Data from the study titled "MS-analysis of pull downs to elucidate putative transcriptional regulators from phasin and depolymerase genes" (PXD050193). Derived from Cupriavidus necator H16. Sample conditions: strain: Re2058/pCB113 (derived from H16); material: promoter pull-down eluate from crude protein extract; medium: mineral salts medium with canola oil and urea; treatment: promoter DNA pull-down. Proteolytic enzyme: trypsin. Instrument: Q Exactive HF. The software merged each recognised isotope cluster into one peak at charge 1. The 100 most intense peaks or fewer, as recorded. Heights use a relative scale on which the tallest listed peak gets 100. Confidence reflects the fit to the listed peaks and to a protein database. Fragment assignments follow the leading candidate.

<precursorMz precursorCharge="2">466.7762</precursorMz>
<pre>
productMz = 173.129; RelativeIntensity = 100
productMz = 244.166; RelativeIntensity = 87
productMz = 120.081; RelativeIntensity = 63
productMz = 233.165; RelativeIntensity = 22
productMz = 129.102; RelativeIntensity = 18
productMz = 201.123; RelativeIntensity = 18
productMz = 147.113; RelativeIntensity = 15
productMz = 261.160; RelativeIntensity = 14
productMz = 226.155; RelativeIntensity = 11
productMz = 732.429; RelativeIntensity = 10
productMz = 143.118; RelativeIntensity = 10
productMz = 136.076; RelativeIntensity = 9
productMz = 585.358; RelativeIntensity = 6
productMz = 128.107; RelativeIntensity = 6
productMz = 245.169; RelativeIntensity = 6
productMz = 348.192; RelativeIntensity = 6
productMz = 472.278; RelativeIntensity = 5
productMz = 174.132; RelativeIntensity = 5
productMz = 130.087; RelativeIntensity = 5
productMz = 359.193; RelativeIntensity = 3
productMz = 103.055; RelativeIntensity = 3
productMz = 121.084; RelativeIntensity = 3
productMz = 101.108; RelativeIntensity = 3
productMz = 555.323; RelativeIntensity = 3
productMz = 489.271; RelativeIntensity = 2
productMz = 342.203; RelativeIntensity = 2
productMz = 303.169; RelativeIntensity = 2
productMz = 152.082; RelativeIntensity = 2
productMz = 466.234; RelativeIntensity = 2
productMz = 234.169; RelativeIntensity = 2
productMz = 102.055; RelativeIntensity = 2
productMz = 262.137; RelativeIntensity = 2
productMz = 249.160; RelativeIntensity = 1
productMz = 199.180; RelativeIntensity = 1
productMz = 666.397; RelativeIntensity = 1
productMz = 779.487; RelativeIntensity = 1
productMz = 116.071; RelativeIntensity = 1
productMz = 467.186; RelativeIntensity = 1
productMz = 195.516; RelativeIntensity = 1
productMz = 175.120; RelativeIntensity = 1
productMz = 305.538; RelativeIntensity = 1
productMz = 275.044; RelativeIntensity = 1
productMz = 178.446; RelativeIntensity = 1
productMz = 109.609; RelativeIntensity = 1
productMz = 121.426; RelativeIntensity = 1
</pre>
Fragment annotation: 101.108 = immonium K, 120.081 = immonium F, 121.084 = immonium F isotope, 129.102 = y1-18, 130.087 = y1-17, 147.113 = y1, 173.129 = a2, 174.132 = a2 isotope, 201.123 = b2, 226.155 = y2-18, 233.165 = LF-28 internal, 234.169 = LF-28 internal isotope, 244.166 = y2, 245.169 = y2 isotope, 261.160 = LF internal, 342.203 = IID internal, 348.192 = b3, 359.193 = y3, 472.278 = y4, 489.271 = FIID internal, 585.358 = y5, 732.429 = y6
Proposed sequence: SLFIIDPK
Match confidence: 99%
Chemical formula: C45H73N9O12
Monoisotopic mass: 931.5379 Da
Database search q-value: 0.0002
From protein: Peroxiredoxin (H16_A2819, Q0K7X4)
Position in protein: 123-130
Taxon: Cupriavidus necator
Precursor neutral mass: 931.538 Da
Stretches of unproven order: S1-L2